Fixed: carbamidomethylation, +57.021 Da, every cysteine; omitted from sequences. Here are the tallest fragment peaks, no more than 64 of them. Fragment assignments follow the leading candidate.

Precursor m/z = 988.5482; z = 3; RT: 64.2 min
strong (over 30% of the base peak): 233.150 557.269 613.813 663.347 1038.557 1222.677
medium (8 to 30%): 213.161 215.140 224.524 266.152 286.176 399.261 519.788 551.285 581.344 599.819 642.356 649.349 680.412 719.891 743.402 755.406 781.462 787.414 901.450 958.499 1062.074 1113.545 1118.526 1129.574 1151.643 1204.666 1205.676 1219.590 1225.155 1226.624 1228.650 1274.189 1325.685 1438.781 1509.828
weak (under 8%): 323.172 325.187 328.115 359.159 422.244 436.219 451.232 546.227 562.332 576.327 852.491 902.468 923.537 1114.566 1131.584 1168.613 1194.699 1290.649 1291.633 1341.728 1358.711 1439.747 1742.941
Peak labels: 233.150 is y2 +TL, 581.344 is b6, 680.412 is b7 +V, 781.462 is b8 +T, 852.491 is b9 +A, 923.537 is b10 +A, 1038.557 is b11 +D, 519.788 is b11^2+, 1151.643 is b12 +I, 576.327 is b12^2+, 1222.677 is b13 +A, 1062.074 is b22^2+, 1274.189 is b26^2+, 215.140 is y2-H2O, 286.176 is y3-H2O, 399.261 is y4-H2O, 451.232 is b5-NH3, 1204.666 is b13-H2O, 1205.676 is b13-NH3, 266.152 is APP internal, 323.172 is PPAG internal, 325.187 is GPGL internal, 359.159 is TAAD internal, 422.244 is PPAGV internal, 551.285 is PPAGVE internal
Call: KQGPGLVTAADIAPPAGVEVHNPDLVLATL [90%]
Mods: none
Explained intensity: 43%
Bond coverage: 11 of 29
Neutral mass: 2962.623 Da
Termini: one end was not made by the enzyme

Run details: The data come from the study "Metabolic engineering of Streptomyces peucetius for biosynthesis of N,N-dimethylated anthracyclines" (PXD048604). In terms of species, the sample is from Streptomyces peucetius subsp. caesius. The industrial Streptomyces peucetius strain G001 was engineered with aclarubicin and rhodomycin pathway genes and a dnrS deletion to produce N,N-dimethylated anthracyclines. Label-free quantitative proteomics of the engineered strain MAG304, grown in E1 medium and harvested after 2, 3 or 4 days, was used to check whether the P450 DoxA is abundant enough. Proteins were subjected to digestion with trypsin. Acquisition details: instrument Q Exactive HF, fragmentation HCD.